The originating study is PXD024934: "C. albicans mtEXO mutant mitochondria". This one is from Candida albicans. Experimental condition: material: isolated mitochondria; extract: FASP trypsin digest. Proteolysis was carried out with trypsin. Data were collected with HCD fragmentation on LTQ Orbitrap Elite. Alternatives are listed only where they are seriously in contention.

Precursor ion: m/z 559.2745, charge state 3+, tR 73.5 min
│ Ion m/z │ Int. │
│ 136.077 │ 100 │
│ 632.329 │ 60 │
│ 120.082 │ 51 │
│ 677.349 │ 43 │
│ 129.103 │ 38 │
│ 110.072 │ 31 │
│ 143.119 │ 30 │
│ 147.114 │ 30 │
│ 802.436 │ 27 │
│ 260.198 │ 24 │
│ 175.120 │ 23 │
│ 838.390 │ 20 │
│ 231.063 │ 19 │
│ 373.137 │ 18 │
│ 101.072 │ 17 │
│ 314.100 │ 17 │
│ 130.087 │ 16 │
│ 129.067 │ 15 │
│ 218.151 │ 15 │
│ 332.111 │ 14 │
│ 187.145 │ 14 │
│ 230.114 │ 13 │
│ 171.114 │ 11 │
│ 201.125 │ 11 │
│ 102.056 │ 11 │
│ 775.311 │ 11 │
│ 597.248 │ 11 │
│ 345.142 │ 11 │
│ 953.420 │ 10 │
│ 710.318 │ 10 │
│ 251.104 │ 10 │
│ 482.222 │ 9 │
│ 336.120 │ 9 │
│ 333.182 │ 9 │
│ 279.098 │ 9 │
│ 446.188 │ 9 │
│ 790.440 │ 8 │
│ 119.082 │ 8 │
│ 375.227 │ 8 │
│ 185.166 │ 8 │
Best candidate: TQDTVDDVGIGAEDIK
Conf.: 99%
PTMs: none | Calculated monoisotopic mass: 1674.7948 Da | Precursor mass error: +4.1 ppm | Cleavages seen: 9 of 15 | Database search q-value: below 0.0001 | Protein: Asr2p (ASR2, A0A1D8PTU7) | Position in protein: 73-88 | Neutral mass: 1674.802 Da
Annotated peaks: 101.072 -> immonium Q; 102.056 -> immonium E; 129.103 -> y_1-H2O; 130.087 -> y_1-NH3; 147.114 -> y_1; 230.114 -> b_2; 260.198 -> y_2; 345.142 -> b_3; 373.137 -> internal-GAED; 375.227 -> y_3; 446.188 -> b_4; 632.329 -> y_6; 775.311 -> b_7; 802.436 -> y_8
Likely also present: YDGALDC(cam)FR, charge 2, m/z 558.74; its peaks: 175.120 -> y_1; 279.098 -> b_2; 336.120 -> b_3; 482.222 -> y_3; 597.248 -> y_4; 838.390 -> y_7; 953.420 -> y_8